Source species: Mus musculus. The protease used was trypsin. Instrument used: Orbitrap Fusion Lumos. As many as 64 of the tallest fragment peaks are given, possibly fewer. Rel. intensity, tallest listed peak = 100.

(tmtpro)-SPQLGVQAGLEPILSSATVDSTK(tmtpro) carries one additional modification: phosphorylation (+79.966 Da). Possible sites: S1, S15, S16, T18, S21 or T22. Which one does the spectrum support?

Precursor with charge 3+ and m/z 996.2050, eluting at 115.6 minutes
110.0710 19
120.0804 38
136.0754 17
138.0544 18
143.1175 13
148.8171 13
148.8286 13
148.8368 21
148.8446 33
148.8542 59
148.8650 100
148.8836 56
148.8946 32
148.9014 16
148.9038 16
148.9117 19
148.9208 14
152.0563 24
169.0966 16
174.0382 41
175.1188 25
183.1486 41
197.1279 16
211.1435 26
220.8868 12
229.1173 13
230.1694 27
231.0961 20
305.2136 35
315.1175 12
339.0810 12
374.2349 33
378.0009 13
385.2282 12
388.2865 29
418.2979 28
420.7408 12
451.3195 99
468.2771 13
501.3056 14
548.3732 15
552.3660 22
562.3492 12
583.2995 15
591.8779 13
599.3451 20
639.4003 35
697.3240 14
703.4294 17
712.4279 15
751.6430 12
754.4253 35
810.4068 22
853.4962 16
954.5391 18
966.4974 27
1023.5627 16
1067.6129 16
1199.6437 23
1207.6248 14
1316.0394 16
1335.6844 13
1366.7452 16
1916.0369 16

On the basis of b4+ at 810.4068, b6+ at 966.4974 and y9+ at 1199.6437, the site that fits is S1, not S15. The ion evidence from b4+ at 810.4068, b6+ at 966.4974 and y9+ at 1199.6437 matches a modified S1 and not a modification on S16. The assignment to S1 agrees with b4+ at 810.4068, b6+ at 966.4974 and y9+ at 1199.6437, while the assignment to T18 does not. S1 is the modified position, so the peptide reads (tmtpro)-S(ph)PQLGVQAGLEPILSSATVDSTK(tmtpro).

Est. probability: 0.99
What each peak is:
| m/z | ion |
|---|---|
| 305.2136 | cleaved tag |
| 451.3195 | y1+ |
| 552.3660 | y2+ |
| 599.3451 | b3-H3PO4+ |
| 639.4003 | y3+ |
| 697.3240 | b3+ |
| 712.4279 | b4-H3PO4+ |
| 754.4253 | y4+ |
| 810.4068 | b4+ |
| 853.4962 | y5+ |
| 954.5391 | y6+ |
| 966.4974 | b6+ |
| 1067.6129 | b8-H3PO4+ |
| 1199.6437 | y9+ |